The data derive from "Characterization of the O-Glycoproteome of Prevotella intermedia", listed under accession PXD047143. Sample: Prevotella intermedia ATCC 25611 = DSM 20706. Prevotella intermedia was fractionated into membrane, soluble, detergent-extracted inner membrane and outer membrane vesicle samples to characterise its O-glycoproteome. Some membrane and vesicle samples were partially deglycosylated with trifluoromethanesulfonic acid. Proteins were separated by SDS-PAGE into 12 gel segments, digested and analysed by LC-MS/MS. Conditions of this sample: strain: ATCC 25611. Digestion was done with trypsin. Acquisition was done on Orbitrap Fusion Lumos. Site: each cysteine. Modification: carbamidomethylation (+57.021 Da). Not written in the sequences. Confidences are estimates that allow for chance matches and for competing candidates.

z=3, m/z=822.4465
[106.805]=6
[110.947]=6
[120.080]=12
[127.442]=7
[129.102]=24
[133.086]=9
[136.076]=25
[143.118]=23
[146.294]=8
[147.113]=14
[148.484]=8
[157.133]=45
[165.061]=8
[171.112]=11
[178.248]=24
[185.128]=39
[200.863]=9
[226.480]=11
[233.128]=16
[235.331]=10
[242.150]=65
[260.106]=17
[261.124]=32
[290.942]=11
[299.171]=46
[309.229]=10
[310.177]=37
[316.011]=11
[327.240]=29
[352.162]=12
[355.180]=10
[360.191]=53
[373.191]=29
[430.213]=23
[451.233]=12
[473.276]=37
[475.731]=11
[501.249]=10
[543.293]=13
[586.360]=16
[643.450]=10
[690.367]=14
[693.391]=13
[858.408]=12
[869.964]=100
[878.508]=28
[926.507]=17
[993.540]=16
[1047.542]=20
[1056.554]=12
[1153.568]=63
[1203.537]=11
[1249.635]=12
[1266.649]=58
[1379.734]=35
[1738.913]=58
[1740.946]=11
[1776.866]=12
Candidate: ALGIQMIPYVLICDGKGNIVYK - 99%
Calculated mass: 2464.3222 Da
Precursor mass error: -1.8 ppm
Matched intensity: 76%
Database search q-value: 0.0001
Fragment ions: 129.102 (y1-H2O+), 136.076 (immonium Y), 143.118 (LG-CO internal), 147.113 (y1+), 157.133 (a2+), 171.112 (LG internal), 185.128 (b2+), 233.128 (PY-CO internal), 242.150 (b3+), 260.106 (QM internal), 261.124 (PY internal), 299.171 (GIQ internal), 310.177 (y2+), 360.191 (PYV internal), 373.191 (IQM internal), 430.213 (GIQM internal), 473.276 (IPYV internal), 586.360 (PYVLI internal), 690.367 (y12++), 693.391 (y6+), 869.964 (y15++), 878.508 (y8+), 926.507 (y16++), 993.540 (y9+), 1047.542 (y18-NH3++), 1153.568 (y10+), 1249.635 (y11-NH3+), 1266.649 (y11+), 1379.734 (y12+), 1738.913 (y15+)